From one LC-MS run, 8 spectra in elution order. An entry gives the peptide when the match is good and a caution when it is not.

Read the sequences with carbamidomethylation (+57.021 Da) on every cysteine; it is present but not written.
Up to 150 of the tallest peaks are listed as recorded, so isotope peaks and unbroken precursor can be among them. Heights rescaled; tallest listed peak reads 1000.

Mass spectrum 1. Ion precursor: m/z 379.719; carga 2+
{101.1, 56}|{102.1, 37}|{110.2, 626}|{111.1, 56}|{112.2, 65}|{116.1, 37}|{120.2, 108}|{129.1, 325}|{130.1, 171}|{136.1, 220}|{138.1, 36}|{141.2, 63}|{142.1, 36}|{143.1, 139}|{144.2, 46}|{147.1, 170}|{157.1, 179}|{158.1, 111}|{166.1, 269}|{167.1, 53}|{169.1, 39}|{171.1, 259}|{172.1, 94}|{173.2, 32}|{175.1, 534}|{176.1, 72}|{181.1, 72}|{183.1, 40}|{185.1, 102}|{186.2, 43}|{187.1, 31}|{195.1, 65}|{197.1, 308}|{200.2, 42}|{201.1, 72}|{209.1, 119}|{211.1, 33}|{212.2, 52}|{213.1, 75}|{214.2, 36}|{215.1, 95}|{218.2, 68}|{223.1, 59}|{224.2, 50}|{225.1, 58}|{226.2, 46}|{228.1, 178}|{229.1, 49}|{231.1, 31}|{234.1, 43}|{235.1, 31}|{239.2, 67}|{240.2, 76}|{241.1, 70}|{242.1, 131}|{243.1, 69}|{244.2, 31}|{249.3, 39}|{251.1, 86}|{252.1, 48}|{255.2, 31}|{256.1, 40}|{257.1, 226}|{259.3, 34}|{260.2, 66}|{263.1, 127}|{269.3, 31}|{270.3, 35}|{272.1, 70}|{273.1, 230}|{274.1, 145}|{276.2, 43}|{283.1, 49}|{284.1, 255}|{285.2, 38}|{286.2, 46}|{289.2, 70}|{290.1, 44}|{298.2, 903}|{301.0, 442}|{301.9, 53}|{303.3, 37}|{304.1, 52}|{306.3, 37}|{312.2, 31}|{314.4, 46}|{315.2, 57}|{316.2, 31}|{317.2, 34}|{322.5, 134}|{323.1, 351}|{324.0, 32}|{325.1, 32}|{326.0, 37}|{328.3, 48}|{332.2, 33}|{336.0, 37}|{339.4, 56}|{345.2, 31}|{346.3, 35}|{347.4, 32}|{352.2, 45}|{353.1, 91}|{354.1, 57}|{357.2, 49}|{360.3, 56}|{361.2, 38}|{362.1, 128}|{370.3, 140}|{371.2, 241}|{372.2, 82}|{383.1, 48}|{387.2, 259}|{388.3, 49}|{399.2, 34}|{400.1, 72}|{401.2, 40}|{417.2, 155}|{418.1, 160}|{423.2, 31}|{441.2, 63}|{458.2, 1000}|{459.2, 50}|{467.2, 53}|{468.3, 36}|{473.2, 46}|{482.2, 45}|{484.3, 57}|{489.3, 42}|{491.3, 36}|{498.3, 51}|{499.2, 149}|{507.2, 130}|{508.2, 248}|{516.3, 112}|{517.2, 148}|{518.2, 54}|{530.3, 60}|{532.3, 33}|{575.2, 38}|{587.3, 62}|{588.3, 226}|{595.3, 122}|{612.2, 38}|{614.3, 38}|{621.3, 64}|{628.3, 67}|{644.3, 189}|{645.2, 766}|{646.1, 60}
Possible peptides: not identified
Neutral mass: 757.423 Da

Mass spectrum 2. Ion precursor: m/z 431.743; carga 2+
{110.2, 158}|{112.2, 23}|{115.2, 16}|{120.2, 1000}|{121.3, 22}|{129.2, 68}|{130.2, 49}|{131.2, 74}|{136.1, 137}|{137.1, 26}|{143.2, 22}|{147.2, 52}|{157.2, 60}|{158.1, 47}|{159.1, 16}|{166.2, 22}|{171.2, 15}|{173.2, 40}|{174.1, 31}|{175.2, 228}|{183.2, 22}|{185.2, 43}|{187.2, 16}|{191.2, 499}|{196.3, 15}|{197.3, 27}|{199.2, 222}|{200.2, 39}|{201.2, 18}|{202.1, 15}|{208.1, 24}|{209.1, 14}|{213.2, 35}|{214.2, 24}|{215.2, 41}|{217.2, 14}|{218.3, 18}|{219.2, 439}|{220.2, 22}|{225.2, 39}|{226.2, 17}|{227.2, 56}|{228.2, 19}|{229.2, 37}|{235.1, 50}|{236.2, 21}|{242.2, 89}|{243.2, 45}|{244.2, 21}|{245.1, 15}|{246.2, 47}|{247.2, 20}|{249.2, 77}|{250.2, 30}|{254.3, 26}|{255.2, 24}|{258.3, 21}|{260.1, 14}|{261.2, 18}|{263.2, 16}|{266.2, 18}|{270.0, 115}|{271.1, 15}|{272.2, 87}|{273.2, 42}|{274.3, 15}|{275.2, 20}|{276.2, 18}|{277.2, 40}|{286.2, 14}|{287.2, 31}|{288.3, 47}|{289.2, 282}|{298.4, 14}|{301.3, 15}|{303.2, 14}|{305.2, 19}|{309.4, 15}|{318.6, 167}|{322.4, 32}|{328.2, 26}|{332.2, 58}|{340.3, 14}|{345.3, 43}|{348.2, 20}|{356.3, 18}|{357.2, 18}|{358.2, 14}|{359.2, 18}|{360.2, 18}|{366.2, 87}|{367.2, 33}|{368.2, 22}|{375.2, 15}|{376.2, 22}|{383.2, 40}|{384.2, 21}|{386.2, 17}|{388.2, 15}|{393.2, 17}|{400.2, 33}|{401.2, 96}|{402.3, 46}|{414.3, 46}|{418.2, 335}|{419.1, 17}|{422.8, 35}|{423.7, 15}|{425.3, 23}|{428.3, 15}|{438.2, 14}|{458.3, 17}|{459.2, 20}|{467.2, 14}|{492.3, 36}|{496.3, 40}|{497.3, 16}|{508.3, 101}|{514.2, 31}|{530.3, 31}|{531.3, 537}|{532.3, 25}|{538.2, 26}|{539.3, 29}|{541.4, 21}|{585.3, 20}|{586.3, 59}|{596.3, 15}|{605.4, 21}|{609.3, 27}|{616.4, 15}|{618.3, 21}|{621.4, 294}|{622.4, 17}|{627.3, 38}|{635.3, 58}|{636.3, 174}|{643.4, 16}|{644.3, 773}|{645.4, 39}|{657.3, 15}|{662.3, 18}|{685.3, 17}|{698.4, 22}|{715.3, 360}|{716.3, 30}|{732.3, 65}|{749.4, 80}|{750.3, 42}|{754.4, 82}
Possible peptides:
1. FALIENR - secure
Mods: none | Neutral mass: 861.471 Da
Fragment ions: 175.2 [y1] | 289.2 [y2] | 418.2 [y3] | 531.3 [y4] | 644.3 [y5] | 715.3 [y6] | 219.2 [b2] | 332.2 [b3] | 157.2 [y1-H2O] | 272.2 [y2-NH3] | 400.2 [y3-H2O] | 401.2 [y3-NH3] | 627.3 [y5-NH3] | 698.4 [y6-NH3] | 191.2 [a2] | 419.1 [y3 M+1] | 532.3 [y4 M+1] | 645.4 [y5 M+1] | 716.3 [y6 M+1]

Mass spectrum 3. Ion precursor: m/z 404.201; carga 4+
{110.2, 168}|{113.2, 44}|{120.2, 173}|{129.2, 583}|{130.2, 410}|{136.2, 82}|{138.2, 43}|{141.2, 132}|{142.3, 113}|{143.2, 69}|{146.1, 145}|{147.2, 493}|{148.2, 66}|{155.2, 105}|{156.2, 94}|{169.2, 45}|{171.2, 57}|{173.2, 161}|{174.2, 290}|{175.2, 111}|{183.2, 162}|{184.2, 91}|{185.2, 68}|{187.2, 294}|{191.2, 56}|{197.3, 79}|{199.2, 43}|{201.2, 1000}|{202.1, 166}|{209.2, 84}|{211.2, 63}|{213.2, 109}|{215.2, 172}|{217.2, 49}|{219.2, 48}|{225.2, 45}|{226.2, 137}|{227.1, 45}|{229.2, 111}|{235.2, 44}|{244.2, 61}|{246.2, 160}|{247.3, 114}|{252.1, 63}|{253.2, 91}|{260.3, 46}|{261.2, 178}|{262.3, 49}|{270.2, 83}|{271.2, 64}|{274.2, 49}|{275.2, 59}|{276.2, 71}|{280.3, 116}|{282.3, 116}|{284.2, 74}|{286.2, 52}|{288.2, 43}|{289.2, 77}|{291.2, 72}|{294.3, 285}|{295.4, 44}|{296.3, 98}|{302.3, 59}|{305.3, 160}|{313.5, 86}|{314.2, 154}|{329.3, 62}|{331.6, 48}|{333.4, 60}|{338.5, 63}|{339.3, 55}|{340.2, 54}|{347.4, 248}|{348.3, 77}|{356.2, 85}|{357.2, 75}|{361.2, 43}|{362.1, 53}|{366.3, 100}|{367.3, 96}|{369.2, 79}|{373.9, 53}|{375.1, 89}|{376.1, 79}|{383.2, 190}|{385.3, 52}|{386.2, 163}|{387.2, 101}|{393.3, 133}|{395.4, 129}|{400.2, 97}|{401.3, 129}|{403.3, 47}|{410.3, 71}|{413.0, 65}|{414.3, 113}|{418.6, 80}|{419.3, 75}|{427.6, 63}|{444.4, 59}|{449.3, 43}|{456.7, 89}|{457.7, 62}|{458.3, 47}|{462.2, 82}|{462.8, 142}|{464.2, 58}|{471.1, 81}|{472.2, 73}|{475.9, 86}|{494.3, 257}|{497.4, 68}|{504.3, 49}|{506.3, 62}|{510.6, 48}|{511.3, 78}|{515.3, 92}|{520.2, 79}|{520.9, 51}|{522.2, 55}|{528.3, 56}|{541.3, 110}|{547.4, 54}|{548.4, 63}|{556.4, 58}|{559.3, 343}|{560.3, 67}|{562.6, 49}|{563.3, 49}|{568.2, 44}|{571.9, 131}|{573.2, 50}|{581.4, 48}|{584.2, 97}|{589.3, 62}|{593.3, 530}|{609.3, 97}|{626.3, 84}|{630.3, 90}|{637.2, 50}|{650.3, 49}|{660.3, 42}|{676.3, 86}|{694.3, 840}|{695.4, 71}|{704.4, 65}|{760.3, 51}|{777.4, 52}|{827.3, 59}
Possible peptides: no confident match
Neutral mass: 1612.775 Da

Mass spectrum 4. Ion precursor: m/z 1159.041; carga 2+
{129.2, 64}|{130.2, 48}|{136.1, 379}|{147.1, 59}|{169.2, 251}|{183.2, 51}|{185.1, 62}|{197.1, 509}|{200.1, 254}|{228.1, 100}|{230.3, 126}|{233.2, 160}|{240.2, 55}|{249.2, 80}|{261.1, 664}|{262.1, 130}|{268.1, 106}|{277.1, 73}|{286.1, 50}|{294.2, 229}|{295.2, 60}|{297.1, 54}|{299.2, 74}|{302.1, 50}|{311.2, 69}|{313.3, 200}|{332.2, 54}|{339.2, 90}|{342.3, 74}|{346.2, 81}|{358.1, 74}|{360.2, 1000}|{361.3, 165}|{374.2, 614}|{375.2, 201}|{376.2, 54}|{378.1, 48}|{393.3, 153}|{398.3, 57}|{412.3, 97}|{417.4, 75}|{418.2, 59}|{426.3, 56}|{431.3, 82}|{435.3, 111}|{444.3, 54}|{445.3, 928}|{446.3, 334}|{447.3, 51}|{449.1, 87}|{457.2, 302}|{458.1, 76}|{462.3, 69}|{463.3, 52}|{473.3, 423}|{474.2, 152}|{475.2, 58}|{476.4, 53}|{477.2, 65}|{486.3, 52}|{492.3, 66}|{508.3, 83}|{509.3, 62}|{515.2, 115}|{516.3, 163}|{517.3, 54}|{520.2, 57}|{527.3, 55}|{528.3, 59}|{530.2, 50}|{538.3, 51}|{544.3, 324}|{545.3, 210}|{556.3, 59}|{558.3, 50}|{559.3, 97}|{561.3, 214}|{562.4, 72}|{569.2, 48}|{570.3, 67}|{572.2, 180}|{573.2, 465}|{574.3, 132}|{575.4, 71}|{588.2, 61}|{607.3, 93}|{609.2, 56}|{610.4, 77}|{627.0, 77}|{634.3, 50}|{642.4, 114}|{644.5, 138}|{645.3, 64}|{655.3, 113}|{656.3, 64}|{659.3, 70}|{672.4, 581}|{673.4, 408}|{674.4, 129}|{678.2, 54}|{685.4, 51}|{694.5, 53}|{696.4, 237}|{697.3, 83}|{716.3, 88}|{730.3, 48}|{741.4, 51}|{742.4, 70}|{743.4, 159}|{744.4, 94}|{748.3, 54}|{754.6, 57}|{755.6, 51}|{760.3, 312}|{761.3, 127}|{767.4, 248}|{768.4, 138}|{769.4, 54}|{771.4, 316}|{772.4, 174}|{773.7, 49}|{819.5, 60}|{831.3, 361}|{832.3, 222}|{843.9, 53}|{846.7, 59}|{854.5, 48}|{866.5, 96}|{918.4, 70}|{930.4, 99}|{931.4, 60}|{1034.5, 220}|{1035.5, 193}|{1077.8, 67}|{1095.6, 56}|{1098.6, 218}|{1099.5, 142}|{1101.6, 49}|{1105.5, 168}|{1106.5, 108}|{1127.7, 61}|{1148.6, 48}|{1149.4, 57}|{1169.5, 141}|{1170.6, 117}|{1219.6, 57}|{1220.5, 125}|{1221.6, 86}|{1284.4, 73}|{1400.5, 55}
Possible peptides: unknown
Neutral mass: 2316.067 Da

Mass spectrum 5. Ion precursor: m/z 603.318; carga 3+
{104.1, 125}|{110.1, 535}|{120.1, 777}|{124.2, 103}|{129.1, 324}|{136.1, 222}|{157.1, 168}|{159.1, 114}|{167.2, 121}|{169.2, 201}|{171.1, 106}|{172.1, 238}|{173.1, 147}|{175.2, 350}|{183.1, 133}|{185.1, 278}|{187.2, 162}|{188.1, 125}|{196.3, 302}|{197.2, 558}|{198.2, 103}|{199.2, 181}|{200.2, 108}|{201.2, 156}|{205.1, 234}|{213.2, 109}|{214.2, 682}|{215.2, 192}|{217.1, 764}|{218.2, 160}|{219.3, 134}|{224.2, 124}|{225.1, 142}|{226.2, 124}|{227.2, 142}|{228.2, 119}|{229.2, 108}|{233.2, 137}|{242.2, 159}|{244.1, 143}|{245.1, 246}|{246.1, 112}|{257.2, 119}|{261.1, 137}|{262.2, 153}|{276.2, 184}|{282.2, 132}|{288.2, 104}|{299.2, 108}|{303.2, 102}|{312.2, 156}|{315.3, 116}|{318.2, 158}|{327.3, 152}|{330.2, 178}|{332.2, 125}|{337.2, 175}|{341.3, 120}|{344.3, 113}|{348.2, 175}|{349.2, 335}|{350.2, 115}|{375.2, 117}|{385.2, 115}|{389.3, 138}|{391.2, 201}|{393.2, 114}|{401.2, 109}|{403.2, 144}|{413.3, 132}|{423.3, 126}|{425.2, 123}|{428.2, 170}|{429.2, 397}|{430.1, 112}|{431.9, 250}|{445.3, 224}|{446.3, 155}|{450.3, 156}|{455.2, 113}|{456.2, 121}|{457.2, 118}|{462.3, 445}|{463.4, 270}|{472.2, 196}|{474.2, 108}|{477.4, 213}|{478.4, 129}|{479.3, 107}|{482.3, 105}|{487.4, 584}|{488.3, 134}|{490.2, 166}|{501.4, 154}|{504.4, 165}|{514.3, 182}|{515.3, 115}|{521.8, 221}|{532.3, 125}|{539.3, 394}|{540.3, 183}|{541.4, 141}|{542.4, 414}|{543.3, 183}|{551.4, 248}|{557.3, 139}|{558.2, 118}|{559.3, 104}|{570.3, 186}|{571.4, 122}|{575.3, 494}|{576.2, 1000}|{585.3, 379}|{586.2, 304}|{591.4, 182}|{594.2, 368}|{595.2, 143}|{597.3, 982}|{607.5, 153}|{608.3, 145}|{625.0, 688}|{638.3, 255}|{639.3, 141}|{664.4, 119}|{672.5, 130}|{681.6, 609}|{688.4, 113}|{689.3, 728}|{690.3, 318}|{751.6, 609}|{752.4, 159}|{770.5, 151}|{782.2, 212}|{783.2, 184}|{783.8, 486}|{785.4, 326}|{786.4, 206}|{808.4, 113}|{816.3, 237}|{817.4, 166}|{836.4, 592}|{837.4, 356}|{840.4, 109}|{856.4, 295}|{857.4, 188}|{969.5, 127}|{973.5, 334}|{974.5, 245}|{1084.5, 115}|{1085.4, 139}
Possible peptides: none found
Neutral mass: 1806.932 Da

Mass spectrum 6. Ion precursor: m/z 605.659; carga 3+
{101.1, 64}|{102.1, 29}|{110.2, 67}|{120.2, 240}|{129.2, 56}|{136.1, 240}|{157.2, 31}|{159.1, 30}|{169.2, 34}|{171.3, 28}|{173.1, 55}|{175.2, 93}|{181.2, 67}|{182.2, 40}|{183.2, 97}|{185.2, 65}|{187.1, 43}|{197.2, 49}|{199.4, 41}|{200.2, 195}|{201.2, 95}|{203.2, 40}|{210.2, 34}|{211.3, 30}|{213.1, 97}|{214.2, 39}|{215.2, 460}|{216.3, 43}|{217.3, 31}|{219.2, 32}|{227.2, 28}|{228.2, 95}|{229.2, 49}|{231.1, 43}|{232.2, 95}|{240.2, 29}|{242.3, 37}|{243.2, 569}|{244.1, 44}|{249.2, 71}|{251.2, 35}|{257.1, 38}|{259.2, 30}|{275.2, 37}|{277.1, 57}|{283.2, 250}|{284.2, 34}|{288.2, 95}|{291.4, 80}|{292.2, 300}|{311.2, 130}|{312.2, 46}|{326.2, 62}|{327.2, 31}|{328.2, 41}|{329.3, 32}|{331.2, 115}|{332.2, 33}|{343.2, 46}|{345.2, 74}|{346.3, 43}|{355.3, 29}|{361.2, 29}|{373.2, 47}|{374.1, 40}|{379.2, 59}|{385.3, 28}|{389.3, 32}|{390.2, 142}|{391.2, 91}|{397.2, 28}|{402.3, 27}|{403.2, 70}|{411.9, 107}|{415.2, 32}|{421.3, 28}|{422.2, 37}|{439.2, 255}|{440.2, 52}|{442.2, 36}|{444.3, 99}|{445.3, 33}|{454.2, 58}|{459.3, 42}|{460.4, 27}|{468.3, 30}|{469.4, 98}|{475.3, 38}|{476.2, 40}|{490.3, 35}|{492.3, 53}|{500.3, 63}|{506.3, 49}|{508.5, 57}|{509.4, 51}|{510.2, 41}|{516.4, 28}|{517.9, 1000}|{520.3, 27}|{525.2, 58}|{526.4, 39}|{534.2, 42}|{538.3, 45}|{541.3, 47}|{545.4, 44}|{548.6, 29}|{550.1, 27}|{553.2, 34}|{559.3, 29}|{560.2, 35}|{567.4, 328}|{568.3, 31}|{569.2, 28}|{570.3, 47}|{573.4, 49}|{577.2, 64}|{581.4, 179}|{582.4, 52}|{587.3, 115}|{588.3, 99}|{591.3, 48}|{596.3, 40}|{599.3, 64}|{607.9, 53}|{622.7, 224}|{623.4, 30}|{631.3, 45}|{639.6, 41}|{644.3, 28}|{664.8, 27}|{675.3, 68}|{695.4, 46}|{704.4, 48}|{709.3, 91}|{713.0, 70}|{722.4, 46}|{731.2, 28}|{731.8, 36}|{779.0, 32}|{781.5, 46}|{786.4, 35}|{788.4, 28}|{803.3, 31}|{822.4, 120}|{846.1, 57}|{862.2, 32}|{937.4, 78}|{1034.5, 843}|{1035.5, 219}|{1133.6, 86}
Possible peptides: not identified
Neutral mass: 1813.955 Da

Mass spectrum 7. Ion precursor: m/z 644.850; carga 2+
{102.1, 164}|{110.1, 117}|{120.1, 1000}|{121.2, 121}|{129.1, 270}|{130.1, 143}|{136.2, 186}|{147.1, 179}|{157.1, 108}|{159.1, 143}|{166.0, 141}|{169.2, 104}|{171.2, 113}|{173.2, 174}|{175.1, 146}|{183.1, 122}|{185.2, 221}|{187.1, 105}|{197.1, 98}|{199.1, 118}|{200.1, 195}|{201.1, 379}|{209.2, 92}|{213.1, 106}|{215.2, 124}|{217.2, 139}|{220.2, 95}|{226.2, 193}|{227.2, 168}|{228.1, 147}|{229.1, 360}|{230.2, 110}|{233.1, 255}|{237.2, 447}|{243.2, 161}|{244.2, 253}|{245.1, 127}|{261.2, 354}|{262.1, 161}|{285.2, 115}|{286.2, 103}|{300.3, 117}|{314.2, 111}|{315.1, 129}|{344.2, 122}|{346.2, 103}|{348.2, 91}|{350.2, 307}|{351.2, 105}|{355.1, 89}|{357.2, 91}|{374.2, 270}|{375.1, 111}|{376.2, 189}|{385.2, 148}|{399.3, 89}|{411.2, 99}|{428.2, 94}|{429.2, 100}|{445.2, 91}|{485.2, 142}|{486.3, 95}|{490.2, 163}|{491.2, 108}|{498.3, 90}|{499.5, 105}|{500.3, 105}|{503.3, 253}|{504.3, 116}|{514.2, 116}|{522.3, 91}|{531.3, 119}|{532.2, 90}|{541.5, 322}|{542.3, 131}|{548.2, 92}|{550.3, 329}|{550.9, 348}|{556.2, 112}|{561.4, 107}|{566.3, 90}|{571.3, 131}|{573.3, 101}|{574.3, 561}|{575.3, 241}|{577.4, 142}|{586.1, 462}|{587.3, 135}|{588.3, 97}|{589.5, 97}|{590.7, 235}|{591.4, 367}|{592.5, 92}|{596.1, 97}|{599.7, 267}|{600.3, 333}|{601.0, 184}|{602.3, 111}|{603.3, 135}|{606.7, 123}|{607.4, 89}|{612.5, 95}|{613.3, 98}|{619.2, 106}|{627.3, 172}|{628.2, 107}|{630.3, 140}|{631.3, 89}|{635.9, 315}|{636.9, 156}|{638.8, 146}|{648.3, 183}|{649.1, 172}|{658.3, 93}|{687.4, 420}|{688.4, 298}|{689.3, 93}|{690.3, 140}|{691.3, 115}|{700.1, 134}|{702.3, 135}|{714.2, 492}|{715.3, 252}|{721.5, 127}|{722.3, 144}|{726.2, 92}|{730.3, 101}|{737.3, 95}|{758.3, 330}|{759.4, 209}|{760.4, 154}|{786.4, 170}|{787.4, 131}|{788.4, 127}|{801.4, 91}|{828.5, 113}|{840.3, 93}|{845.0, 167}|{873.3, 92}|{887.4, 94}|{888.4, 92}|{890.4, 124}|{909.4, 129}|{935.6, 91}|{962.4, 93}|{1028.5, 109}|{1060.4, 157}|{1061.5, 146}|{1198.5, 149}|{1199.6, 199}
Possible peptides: not identified
Neutral mass: 1287.685 Da

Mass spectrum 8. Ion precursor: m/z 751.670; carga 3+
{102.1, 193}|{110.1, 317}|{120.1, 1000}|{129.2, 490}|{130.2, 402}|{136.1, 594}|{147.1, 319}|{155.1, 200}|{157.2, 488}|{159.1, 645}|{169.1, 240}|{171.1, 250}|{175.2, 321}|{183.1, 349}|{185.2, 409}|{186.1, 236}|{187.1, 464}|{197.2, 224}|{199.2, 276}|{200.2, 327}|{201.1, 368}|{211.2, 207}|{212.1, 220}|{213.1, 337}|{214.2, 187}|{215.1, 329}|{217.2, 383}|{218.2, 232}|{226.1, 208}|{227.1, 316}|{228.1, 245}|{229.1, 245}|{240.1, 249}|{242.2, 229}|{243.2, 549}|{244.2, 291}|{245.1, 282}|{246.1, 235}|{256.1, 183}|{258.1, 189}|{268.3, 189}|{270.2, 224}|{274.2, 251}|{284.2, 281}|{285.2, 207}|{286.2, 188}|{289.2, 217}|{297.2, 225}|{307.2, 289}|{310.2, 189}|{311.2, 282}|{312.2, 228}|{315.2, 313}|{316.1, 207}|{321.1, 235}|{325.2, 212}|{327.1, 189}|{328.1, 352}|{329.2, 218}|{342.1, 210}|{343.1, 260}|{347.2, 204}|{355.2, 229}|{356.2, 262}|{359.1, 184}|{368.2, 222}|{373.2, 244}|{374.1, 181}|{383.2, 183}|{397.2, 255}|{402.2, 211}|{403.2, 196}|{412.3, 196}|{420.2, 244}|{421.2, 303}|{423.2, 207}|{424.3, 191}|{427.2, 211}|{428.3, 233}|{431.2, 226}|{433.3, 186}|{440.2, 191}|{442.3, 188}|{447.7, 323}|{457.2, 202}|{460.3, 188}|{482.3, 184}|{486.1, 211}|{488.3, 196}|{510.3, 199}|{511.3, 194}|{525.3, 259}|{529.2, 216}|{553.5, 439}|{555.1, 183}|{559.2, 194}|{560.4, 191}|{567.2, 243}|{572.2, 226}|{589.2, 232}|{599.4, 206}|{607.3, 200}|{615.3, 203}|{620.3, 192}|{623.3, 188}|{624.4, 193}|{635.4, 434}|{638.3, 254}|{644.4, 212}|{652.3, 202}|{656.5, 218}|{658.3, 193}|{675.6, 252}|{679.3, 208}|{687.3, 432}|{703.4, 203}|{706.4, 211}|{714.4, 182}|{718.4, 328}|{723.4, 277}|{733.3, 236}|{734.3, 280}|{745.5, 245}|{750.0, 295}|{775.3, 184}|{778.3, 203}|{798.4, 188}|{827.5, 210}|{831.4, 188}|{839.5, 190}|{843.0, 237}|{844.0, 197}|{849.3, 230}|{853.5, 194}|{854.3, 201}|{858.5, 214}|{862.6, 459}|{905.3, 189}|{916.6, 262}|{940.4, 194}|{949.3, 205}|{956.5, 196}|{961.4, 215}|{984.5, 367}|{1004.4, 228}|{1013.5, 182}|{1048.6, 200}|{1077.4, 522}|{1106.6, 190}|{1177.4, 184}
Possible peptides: unknown
Neutral mass: 2251.988 Da

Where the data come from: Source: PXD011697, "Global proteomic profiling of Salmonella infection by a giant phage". The biological source of the sample is Salmonella phage SPN3US. Recorded for this sample: material: cells; medium: M9CA medium with glucose. Peptides were produced with trypsin as the protease. Acquisition was done on Orbitrap Fusion Lumos. Fragment masses are of low resolution, good to about 0.5 m/z.